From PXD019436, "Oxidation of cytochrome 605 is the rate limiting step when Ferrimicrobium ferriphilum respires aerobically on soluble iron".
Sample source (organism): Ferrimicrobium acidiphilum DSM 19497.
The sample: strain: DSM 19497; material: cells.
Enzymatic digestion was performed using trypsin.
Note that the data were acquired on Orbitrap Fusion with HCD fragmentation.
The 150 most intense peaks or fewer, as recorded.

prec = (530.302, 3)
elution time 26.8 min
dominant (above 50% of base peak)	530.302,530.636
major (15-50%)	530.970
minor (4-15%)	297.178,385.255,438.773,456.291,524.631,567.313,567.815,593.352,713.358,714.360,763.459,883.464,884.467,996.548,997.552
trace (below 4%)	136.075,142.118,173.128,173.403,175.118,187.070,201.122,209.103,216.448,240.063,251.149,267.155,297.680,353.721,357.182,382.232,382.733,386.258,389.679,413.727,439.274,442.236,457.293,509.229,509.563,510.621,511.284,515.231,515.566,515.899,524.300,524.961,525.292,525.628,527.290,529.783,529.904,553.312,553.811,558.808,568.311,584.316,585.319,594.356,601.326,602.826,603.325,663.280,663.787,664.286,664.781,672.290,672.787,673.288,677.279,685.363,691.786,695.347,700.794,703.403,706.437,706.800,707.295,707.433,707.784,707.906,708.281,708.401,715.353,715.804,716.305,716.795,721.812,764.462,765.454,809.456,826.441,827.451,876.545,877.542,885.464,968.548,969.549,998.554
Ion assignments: 175.118 [y1] | 385.255 [y3] | 456.291 [y4] | 593.352 [y5] | 297.178 [y5^2+] | 706.437 [y6] | 353.721 [y6^2+] | 763.459 [y7] | 382.232 [y7^2+] | 876.545 [y8] | 438.773 [y8^2+] | 527.290 [b5] | 584.316 [b6] | 713.358 [b7] | 357.182 [b7^2+] | 826.441 [b8] | 413.727 [b8^2+] | 883.464 [b9] | 442.236 [b9^2+] | 996.548 [b10] | 567.313 [b11^2+] | 602.826 [b12^2+] | 558.808 [y11-17^2+] | 695.347 [b7-18] | 685.363 [a7] | 968.548 [a10] | 524.300 [precursor-18^3+] | 524.631 [precursor-17^3+] | 530.302 [precursor^3+] | 187.070 [int DA] | 209.103 [int HA] | 251.149 [int LH] | 297.680 [y5^2+ isotope] | 382.733 [y7^2+ isotope] | 386.258 [y3 isotope] | 439.274 [y8^2+ isotope] | 457.293 [y4 isotope] | 524.961 [precursor-17^3+ isotope] | 525.292 [precursor-17^3+ 2nd isotope] | 525.628 [precursor-17^3+ 3rd isotope] | 530.636 [precursor^3+ isotope] | 530.970 [precursor^3+ 2nd isotope] | 567.815 [b11^2+ isotope] | 568.311 [b11^2+ 2nd isotope] | 585.319 [b6 isotope] | 594.356 [y5 isotope] | 603.325 [b12^2+ isotope] | 714.360 [b7 isotope] | 764.462 [y7 isotope] | 827.451 [b8 isotope] | 877.542 [y8 isotope] | 884.467 [b9 isotope] | 885.464 [b9 2nd isotope] | 969.549 [a10 isotope] | 997.552 [b10 isotope] | 998.554 [b10 2nd isotope]
Top candidate: RALDAGELGLHAPIR
Estimated probability: 99%
Also possible: none in contention
Chemical formula: C69H117N23O20
Calculated monoisotopic mass: 1587.8845 Da
Cleavages seen: 9 of 14